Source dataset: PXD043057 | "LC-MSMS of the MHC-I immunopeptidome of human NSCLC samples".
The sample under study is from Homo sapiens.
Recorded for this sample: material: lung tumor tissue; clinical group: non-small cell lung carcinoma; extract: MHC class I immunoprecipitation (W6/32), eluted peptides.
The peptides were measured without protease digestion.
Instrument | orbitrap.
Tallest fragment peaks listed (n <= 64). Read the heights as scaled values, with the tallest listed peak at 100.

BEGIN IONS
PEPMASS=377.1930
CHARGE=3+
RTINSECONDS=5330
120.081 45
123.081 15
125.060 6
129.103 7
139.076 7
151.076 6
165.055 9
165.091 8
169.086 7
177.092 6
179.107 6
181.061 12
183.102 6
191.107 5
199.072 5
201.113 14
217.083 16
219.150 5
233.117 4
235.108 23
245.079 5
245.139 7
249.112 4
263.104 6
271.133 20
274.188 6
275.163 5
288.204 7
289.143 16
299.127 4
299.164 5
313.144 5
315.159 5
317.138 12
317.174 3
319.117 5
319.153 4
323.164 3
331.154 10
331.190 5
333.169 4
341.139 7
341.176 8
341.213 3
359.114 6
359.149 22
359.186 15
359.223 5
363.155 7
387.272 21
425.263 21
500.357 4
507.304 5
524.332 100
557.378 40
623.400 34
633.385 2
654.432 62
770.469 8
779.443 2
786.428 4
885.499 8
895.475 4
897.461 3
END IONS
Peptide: DEDFVHLRV
ID confidence: 99%
Other candidates: -
Calculated monoisotopic mass: 1128.5564 Da
Precursor mass error: +0.7 ppm
Backbone bonds with an ion: 6 of 8
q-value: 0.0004
Taxon: Homo sapiens
Measured neutral mass: 1128.557 Da
Matched peaks: 120.081 imm. F, 217.083 a2, 245.079 b2, 274.188 y2, 387.272 y3, 507.304 y4-NH3, 524.332 y4, 623.400 y5, 770.469 y6, 885.499 y7